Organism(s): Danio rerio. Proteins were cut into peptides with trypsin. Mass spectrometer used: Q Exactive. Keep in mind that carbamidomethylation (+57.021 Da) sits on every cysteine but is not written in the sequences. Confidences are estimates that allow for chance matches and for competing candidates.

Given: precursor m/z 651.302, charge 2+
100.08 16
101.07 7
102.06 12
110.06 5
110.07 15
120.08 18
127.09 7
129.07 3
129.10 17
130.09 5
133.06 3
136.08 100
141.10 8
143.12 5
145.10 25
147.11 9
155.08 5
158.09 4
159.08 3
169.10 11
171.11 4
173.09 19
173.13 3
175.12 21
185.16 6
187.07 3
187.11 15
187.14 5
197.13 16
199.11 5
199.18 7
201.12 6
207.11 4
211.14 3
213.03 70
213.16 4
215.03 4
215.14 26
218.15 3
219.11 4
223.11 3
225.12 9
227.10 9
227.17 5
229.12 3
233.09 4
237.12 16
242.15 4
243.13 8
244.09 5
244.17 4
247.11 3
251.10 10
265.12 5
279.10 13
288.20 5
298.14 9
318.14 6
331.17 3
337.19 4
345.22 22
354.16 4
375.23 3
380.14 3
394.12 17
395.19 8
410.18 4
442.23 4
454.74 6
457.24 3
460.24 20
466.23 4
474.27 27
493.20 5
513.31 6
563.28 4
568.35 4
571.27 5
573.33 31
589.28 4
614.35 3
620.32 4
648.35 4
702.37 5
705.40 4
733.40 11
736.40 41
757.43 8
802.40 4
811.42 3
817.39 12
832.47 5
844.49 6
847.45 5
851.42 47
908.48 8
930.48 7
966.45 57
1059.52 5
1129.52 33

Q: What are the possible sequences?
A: ATYDDYVEGLR (prob. 0.99)

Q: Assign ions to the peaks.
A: {"imm Y": 136.08, "y8": 966.45, "y7": 851.42, "y6": 736.40, "y9": 1129.52, "y5": 573.33, "y4": 474.27, "a2": 145.10, "y3": 345.22, "y1": 175.12, "b2": 173.09, "int YDD": 394.12, "int TY-CO": 237.12, "int YD": 279.10, "imm E": 102.06, "int YD-CO": 251.10, "int VE-CO": 201.12, "b3-H2O": 318.14, "y2": 288.20, "int GL-CO": 143.12, "b2-H2O": 155.08, "int TY": 265.12, "y1-NH3": 158.09, "int GL": 171.11, "int TYD": 380.14, "int EG-CO": 159.08, "int VE": 229.12, "y4-NH3": 457.24, "int TY-H2O": 247.11, "int EG": 187.07}